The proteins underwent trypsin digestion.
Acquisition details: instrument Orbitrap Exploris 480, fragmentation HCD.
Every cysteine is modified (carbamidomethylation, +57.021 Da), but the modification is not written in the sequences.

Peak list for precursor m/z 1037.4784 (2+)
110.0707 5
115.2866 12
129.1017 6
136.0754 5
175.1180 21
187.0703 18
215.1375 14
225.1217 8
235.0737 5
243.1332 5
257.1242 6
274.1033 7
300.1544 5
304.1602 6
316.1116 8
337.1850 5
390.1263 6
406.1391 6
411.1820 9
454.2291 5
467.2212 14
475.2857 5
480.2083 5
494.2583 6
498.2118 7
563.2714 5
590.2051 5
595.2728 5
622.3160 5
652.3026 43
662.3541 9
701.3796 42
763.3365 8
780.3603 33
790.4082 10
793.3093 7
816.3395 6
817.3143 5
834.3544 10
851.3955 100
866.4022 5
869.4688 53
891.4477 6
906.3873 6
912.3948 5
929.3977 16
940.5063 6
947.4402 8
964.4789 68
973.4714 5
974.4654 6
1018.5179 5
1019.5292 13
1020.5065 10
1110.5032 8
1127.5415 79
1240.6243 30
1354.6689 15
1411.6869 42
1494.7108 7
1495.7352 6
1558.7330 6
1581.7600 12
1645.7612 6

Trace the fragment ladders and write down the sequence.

For the precursor at m/z 1037.4784 in charge state 2+, the neutral mass is 2072.942 Da.

Start at 19.018 (water plus a proton) and follow the y series from the C-terminus:
y1 175.1180: +156.1002 = R
y2 304.1602: +129.0422 = E
y3 467.2212: +163.0610 = Y
y5 652.3026: +185.0814 = a gap consistent with A + N, or G + Q
y6 780.3603: +128.0577 = Q
y7 851.3955: +71.0352 = A
y8 964.4789: +113.0834 = L/I
y9 1127.5415: +163.0626 = Y
y10 1240.6243: +113.0828 = L/I
y11 1354.6689: +114.0446 = N
y12 1411.6869: +57.0180 = G
y13 1558.7330: +147.0461 = M(+15.99)
y14 1645.7612: +87.0282 = S
Going from the last y ion to the whole peptide (MH+): 428.19 = a gap (residues unknown)

b ions read from the N-terminal end; the starting point is a proton (1.007):
b2 243.1332: +242.1259 = a gap consistent with E + L/I, or K + N
b3 300.1544: +57.0212 = G

Given the precursor mass, the b ion at 300.1544 and the y ion at 1645.7612 break bonds that are 129.04 apart: E

Result: {242.1259}GESM(ox)GNLYLAQ{185.0814}YER, incomplete where a mass is shown. Read L as L or I.

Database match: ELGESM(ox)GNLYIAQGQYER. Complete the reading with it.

EL weighs 242.127, for the gap of 242.1259.
GQ weighs 185.080, for the gap of 185.0814.
Its calculated mass is 2072.947 Da, and the precursor gives 2072.942.

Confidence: 0.99
Fragment assignments: 175.1180 -> y(1), 304.1602 -> y(2), 467.2212 -> y(3), 652.3026 -> y(5), 780.3603 -> y(6), 851.3955 -> y(7), 964.4789 -> y(8), 1127.5415 -> y(9), 1240.6243 -> y(10), 1354.6689 -> y(11), 1411.6869 -> y(12), 1558.7330 -> y(13), 1645.7612 -> y(14), 243.1332 -> b(2), 300.1544 -> b(3), 763.3365 -> y(6)-17, 1581.7600 -> y(14)-64, 225.1217 -> b(2)-18, 411.1820 -> b(4)-18, 498.2118 -> b(5)-18, 929.3977 -> b(9)-18, 215.1375 -> a(2), 187.0703 -> internal-GE, 235.0737 -> internal-SM(ox), 257.1242 -> internal-AQG, 274.1033 -> internal-GES, 406.1391 -> internal-SM(ox)GN, 136.0754 -> immonium Y